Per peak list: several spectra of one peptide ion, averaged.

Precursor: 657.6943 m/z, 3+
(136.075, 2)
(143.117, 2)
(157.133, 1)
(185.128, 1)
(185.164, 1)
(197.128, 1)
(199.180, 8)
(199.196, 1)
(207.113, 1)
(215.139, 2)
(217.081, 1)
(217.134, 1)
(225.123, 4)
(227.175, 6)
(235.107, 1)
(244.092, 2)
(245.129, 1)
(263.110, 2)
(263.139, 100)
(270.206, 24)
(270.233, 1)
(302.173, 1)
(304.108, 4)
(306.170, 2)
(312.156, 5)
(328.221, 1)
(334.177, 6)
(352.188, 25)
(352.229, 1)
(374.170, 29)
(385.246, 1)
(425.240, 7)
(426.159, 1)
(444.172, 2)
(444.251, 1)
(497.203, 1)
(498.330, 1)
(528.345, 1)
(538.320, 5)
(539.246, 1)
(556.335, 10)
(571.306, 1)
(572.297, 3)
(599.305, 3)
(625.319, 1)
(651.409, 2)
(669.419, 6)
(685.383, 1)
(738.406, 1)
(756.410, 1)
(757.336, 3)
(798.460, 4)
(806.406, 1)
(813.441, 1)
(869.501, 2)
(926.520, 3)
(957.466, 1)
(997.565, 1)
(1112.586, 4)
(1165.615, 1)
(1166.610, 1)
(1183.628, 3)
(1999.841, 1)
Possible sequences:
1. IIDTLIEAGADALELGIPF	99%
Modified residues: none
Calculated monoisotopic mass: 1970.0612 Da
Share of listed intensity explained: 55%
Bond coverage: 10 of 18
Source protein: Tryptophan synthase alpha chain (trpA, P0A877)
Position in protein: 36-54
Taxon: Escherichia coli
Fragment ions: 157.133 internal AL-CO, 185.128 internal AL, 197.128 internal TL-H2O, 199.180 a2, 215.139 internal TL, 217.081 internal DT, 227.175 b2, 244.092 internal GAD, 245.129 y2-H2O, 263.139 y2, 328.221 internal TLI, 425.240 b4-H2O, 528.345 a5, 538.320 b5-H2O, 556.335 b5, 651.409 b6-H2O, 669.419 b6, 798.460 b7, 869.501 b8, 926.520 b9, 997.565 b10, 1112.586 b11, 1165.615 b12-H2O, 1166.610 b12-H2O M+1, 1183.628 b12

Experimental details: The biological material was derived from Escherichia coli. The fragments were produced by HCD.